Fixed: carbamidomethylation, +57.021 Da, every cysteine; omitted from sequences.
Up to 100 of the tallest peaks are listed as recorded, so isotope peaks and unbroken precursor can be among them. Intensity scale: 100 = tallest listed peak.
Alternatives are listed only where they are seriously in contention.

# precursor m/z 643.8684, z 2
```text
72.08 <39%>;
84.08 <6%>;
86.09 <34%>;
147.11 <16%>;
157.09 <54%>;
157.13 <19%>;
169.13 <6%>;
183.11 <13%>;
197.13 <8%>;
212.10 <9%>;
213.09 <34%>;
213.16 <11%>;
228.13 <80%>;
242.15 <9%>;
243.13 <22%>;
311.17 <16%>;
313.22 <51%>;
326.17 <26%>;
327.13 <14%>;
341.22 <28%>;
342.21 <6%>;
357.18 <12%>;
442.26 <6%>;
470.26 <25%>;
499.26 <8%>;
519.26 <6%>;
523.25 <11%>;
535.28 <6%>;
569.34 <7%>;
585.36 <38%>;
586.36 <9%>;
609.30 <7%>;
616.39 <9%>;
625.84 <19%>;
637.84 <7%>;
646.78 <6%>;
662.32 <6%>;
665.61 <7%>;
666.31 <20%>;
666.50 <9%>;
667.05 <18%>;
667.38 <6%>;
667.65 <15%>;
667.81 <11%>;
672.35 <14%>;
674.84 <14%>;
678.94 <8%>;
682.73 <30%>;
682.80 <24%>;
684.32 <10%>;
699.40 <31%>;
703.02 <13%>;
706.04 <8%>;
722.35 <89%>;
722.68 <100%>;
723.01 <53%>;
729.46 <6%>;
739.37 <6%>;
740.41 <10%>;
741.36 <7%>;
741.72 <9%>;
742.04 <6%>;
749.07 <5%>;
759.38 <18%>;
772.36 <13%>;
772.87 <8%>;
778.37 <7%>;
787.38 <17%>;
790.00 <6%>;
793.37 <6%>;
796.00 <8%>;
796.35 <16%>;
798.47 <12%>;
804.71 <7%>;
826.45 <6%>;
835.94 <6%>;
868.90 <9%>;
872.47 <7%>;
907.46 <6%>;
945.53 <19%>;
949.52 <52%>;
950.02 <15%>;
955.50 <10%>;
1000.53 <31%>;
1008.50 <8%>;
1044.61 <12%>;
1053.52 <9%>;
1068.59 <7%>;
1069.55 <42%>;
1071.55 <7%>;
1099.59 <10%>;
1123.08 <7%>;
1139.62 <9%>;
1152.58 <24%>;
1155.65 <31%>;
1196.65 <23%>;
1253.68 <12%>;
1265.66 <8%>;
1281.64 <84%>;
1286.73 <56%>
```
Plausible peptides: {"IEVSEIIVATGR": "90%"}
Chemical formula: C56H99N15O19
Precursor mass error: -1.5 ppm
Bond coverage: 4 of 11
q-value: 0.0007
Protein's organism: Cuniculiplasma divulgatum
Observed mass: 1285.722 Da
Order not shown by the fragments: I1-E2, S4-E5, I7-R12
Interpreted peaks:
- parent, 1286.73
- y11-H2O, 1155.65
- b2, 243.13
- y9, 945.53
- y10, 1044.61
- y6, 616.39
- y7, 729.46

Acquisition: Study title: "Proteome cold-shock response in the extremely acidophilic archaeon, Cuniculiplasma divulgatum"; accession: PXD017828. The sample under study is from Cuniculiplasma divulgatum. Experimental condition: strain: S5 (JCM 30642T); material: cells; medium: modified DSMZ medium 88. Protease for the digest: trypsin.